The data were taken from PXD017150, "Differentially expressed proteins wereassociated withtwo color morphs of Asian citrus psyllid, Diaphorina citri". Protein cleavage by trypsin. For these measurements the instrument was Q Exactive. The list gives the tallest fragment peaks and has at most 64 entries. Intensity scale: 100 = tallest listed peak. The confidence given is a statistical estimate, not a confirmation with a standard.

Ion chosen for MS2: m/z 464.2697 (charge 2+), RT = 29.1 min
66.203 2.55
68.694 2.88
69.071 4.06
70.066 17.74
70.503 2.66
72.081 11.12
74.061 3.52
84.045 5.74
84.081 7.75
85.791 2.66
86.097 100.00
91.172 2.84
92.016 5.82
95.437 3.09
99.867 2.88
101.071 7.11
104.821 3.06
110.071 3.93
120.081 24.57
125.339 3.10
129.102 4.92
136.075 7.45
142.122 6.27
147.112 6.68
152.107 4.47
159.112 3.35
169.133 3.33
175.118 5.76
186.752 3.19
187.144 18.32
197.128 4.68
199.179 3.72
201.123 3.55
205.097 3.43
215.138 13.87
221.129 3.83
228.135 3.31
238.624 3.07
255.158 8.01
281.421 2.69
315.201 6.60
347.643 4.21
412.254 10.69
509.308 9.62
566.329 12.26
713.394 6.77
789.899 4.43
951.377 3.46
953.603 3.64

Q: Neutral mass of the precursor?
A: Take the m/z, subtract 1.00728, multiply what remains by 2, and you get 926.525 Da.

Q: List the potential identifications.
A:
* LTFGPPPAK [0.99]

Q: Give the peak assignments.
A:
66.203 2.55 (?)
68.694 2.88 (?)
69.071 4.06 (?)
70.066 17.74 (P immonium)
70.503 2.66 (?)
72.081 11.12 (?)
74.061 3.52 (T immonium)
84.045 5.74 (?)
84.081 7.75 (K-NH3 immonium)
85.791 2.66 (?)
86.097 100.00 (L/I immonium)
91.172 2.84 (?)
92.016 5.82 (?)
95.437 3.09 (?)
99.867 2.88 (?)
101.071 7.11 (?)
104.821 3.06 (?)
110.071 3.93 (?)
120.081 24.57 (F immonium)
125.339 3.10 (?)
129.102 4.92 (y1-H2O+)
136.075 7.45 (?)
142.122 6.27 (?)
147.112 6.68 (y1+)
152.107 4.47 (?)
159.112 3.35 (?)
169.133 3.33 (?)
175.118 5.76 (?)
186.752 3.19 (?)
187.144 18.32 (a2+)
197.128 4.68 (b2-H2O+)
199.179 3.72 (?)
201.123 3.55 (y2-NH3+)
205.097 3.43 (int(FG))
215.138 13.87 (b2+)
221.129 3.83 (?)
228.135 3.31 (?)
238.624 3.07 (?)
255.158 8.01 (y5++)
281.421 2.69 (?)
315.201 6.60 (y3+)
347.643 4.21 (?)
412.254 10.69 (y4+)
509.308 9.62 (y5+)
566.329 12.26 (y6+)
713.394 6.77 (y7+)
789.899 4.43 (?)
951.377 3.46 (?)
953.603 3.64 (?)

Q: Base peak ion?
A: For m/z 86.097, the assignment is L/I immonium: the immonium ion of leucine or isoleucine.